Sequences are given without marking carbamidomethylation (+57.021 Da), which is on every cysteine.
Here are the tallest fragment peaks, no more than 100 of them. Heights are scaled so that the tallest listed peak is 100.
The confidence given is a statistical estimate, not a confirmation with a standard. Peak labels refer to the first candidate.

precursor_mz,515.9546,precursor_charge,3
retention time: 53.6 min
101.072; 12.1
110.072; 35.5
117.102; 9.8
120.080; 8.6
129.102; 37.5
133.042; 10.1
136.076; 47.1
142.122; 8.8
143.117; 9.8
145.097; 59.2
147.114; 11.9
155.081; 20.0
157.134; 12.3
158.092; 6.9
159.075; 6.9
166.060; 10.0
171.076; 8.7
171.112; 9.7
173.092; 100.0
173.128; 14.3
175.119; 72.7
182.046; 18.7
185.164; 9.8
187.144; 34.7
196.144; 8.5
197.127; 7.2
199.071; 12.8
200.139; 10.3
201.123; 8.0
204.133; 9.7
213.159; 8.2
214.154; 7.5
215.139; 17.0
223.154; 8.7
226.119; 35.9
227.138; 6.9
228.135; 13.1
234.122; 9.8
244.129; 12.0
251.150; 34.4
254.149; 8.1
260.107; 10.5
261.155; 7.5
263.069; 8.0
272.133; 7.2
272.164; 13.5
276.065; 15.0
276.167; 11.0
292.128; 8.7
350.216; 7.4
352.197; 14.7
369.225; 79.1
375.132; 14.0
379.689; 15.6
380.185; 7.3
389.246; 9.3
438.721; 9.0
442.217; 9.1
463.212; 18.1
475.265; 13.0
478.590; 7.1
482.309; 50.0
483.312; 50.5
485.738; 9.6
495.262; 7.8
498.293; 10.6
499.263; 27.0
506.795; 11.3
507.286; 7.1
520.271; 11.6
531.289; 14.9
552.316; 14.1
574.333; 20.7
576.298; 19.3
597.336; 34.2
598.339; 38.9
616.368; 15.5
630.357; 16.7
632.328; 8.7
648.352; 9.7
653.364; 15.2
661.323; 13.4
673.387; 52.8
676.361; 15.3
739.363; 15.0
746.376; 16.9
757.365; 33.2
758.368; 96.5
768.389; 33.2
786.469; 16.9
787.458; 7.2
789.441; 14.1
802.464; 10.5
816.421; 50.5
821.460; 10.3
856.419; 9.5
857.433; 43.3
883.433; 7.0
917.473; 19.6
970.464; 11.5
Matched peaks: 175.119: y1 +R | 276.167: y2 +T | 632.328: y5 +NIE | 746.376: y6 +N | 883.433: y7 +H | 442.217: y7 2+ | 970.464: y8 +S | 485.738: y8 2+ | 648.352: y11 2+ +VLL | 251.150: b2 +LH | 350.216: b3 +V | 158.092: y1-NH3 | 223.154: a2 | 110.072: immonium H
Rank 1: LHVLLSHNNIETR
Reliability: 0.90
Mods: none | Chemical formula: C67H112N22O20 | Monoisotopic mass: 1544.8423 Da | Precursor mass error: -0.2 ppm | Bonds covered: 8 of 12 | Protein match: Laminin G domain-containing protein (DPMN_167872, A0A9D4F417) | Precursor neutral mass: 1544.842 Da | Order not shown by the fragments: L1-H2, N9-E11
Probably co-isolated: TAVCDIPPR, 2+, precursor 514.76. Ions: 173.092: b2 | 369.225: y3 | 482.309: y4 | 597.336: y5 | 757.365: y6

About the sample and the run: The biological material was derived from Dreissena rostriformis bugensis. Conditions of this sample: material: digestive gland. Proteins were subjected to digestion with trypsin. Instrument for these spectra: Q Exactive HF-X.